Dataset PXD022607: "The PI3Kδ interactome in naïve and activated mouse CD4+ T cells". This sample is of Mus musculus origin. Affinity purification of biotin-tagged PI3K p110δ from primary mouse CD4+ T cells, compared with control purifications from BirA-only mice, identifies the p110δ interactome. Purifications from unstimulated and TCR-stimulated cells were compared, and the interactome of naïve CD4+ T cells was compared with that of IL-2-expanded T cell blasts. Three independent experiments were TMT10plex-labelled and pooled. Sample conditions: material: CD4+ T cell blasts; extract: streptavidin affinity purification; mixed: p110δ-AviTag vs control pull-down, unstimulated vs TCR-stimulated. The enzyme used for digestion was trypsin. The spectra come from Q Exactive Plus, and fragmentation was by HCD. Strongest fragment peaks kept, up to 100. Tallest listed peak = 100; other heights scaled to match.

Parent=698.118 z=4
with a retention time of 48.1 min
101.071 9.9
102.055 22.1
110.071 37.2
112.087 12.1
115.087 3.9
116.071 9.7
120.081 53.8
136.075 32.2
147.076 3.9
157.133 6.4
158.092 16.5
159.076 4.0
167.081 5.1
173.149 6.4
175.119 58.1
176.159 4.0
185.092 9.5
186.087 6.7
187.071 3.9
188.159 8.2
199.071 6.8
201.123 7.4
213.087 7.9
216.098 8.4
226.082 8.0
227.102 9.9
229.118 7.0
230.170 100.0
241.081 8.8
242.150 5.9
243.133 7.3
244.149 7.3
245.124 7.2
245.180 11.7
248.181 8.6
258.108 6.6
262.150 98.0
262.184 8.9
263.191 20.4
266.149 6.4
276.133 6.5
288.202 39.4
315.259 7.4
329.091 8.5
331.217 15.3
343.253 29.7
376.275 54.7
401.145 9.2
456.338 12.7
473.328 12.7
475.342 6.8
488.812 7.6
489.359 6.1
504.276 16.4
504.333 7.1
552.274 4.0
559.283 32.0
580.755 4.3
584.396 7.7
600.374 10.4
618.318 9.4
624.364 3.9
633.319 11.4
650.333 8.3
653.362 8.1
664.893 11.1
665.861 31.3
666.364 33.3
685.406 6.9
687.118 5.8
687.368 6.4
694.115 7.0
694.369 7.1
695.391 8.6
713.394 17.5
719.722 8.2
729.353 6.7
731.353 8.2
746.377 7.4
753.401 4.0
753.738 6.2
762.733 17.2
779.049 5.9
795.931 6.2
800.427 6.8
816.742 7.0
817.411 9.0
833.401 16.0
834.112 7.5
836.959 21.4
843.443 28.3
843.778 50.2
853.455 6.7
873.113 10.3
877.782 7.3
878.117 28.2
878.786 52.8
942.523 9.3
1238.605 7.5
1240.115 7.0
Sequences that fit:
  [TMT6plex]-LIQEEK[TMT6plex]ENTEQRAEEIESR 99%
PTMs: a TMT 6/10/11-plex tag on the N-terminus and a TMT 6/10/11-plex tag on K6
Elemental formula: C111[13C]8H199N31[15N]2O43
Theoretical neutral mass: 2788.4609 Da
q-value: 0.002
From protein: Liprin-alpha 1 (Ppfia1, B8QI33)
Location: 669-687
Taxon: Mus musculus
Order not shown by the fragments: E4-K6, N8-E10, Q11-R12, A13-E14
Fragment matches: 230.170 (whole tag); 262.150 (y2); 175.119 (y1); 843.778 (b17+++ isotope); 559.283 (y9++); 343.253 (b1); 843.443 (b17+++); 102.055 (immonium E); 836.959 (b10++); 713.394 (b8-NH3++); 762.733 (b15+++); 158.092 (y1-NH3); 504.276 (y4); 833.401 (y7); 456.338 (b2); 112.087 (immonium R-NH3); 633.319 (y5); 664.893 (b7++); 600.374 (b6++); 101.071 (immonium Q); 719.722 (b14+++); 731.353 (y12++); 584.396 (b3); 315.259 (a1); 245.124 (y2-NH3); 800.427 (b16+++); 552.274 (y16++++)